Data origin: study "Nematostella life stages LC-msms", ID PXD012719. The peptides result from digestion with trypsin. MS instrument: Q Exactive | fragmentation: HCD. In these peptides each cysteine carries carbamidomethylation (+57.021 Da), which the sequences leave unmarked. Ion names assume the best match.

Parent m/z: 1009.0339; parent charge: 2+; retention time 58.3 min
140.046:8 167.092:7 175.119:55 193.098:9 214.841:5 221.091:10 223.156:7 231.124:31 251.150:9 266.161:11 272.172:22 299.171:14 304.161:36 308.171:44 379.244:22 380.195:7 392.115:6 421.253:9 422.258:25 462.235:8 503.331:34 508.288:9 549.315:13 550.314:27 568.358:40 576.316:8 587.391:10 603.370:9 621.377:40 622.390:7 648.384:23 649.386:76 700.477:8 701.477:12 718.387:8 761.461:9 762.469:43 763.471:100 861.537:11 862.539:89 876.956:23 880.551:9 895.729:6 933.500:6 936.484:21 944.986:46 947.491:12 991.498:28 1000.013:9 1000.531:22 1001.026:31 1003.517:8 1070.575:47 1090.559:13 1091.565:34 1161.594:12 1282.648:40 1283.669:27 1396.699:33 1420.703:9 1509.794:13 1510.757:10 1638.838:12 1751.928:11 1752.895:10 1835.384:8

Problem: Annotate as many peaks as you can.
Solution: 266.161 -> b2, 379.244 -> b3, 380.195 -> internal-HLE, 503.331 -> y4, 508.288 -> b4, 603.370 -> b5-H2O, 621.377 -> b5, 718.387 -> b6-NH3, 936.484 -> y16-NH3++, 944.986 -> y16++, 947.491 -> b8, 1000.531 -> p-NH3++, 1001.026 -> p-NH3++ M+1, 1070.575 -> y9, 1282.648 -> y11, 1396.699 -> y12, 1509.794 -> y13, 1638.838 -> y14, 1751.928 -> y15

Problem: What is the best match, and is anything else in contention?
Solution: KHLEINPDHAIMDSLRK [secure, 99%]

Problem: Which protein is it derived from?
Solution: Histidine kinase/HSP90-like ATPase domain-containing protein (NEMVEDRAFT_v1g178640, A7RJ66), residues 626 to 642.

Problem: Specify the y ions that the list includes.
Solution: y4, y9, y11, y12, y13, y14, y15 and y16.

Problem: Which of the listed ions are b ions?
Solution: b2, b3, b4, b5 and b8.

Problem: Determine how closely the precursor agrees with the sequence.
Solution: Theory gives m/z 1009.0360; the error is then -2.1 ppm.